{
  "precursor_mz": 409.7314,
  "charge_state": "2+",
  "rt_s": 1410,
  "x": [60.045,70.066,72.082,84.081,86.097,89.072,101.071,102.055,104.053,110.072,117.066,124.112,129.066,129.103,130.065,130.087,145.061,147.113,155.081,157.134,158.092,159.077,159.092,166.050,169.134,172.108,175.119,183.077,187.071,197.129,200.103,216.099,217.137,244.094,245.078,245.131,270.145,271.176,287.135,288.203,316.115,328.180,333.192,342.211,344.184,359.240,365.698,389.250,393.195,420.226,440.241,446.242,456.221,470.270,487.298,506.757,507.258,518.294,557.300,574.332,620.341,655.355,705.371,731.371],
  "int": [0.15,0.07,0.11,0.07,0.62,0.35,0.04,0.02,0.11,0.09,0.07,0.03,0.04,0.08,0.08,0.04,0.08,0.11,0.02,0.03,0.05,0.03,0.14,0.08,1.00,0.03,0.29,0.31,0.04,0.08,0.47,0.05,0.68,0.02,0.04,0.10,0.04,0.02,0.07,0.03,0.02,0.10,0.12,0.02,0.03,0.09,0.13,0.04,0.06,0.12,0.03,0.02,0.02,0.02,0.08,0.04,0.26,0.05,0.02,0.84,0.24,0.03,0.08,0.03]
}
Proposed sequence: LMSQALR
Probability: 0.99
Mods: none | Monoisotopic mass: 817.4480 Da | Error: +0.3 ppm | Protein: Protein RecA (recA, Q0RDW5) | Protein positions: 171-177 | Organism: Frankia alni | Residues whose order the peaks leave open: none
Explained peaks:
175.119,y_1
288.203,y_2
359.240,y_3
487.298,y_4
574.332,y_5
705.371,y_6
245.131,b_2
158.092,y_1-NH3
271.176,y_2-NH3
342.211,y_3-NH3
470.270,y_4-NH3
557.300,y_5-NH3
344.184,y_6-H2O(2+)
217.137,a_2
287.135,int SQA
60.045,S immonium
86.097,L/I immonium
101.071,Q immonium
104.053,M immonium

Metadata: Species: Frankia alni ACN14a. Recorded for this sample: strain: ACN14a. Digestion protease: trypsin. The experiment used Q Exactive as its mass spectrometer.